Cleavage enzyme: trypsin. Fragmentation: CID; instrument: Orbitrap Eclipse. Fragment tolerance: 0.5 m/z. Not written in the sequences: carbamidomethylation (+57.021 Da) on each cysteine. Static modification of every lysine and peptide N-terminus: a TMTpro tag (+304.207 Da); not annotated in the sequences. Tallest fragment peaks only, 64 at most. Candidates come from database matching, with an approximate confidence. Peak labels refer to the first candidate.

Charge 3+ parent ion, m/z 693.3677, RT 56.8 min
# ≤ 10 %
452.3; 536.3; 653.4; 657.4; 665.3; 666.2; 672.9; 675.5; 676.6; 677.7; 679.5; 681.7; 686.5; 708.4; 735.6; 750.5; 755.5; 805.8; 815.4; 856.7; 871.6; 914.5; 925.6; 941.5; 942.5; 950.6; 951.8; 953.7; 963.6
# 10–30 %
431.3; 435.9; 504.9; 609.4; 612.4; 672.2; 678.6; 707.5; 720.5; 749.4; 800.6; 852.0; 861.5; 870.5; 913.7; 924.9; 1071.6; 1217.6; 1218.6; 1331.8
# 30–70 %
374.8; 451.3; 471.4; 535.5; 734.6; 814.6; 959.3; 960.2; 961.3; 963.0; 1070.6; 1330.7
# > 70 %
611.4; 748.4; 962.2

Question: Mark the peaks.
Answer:
- y3²⁺, 374.8
- y4²⁺, 431.3
- b5²⁺, 435.9
- y1, 451.3
- y1 isotope, 452.3
- b6²⁺, 471.4
- y5²⁺, 504.9
- b7²⁺, 535.5
- b8²⁺, 609.4
- y2, 611.4
- y2 isotope, 612.4
- y8²⁺, 686.5
- b4, 707.5
- b4 isotope, 708.4
- b10²⁺, 734.6
- y3, 748.4
- y3 isotope, 749.4
- b11²⁺, 814.6
- y11²⁺, 852.0
- y4, 861.5
- b5, 870.5
- b5 isotope, 871.6
- b6, 941.5
- b6 isotope, 942.5
- b7, 1070.6
- b7 isotope, 1071.6
- b8, 1217.6
- b8 isotope, 1218.6
- b9, 1330.7
- b9 isotope, 1331.8

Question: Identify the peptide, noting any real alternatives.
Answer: ATTEYAEFLHCK
Certainty: 0.99

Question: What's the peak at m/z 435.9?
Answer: The annotation at m/z 435.9 is b5²⁺, which stands for the first 5 residues (ATTEY), charge 2+.

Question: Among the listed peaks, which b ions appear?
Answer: b4, b5, b6, b7, b8, b9, b10 and b11.